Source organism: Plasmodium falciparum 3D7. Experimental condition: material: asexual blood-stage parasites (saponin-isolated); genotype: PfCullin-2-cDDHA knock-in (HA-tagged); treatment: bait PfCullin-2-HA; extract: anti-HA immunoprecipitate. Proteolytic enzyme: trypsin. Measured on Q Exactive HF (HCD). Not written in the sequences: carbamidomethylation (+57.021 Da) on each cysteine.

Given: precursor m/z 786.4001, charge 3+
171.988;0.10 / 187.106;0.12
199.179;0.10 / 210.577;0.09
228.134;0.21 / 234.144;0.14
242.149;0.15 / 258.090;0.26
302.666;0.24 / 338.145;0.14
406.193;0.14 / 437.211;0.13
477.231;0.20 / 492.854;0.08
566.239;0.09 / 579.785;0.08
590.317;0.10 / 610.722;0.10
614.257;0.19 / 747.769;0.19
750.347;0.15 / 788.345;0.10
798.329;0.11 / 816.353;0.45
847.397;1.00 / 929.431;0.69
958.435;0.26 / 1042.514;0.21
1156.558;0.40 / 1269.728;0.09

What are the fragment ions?
int(VS)	187.106
int(LN)	228.134
y2	234.144
int(LQ)	242.149
int(PC)	258.090
b3	338.145
y4	406.193
b4	437.211
y5	477.231
y6	590.317
int(PCIAGD)	614.257
y7	750.347
b7-H2O	798.329
b7	816.353
y8	847.397
b8	929.431
y9-NH3	958.435
b9	1042.514
b10	1156.558

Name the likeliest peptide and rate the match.
EAHVSEYLLNILQPCIAGDSK (very high, 99%)

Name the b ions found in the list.
b3, b4, b7, b8, b9 and b10.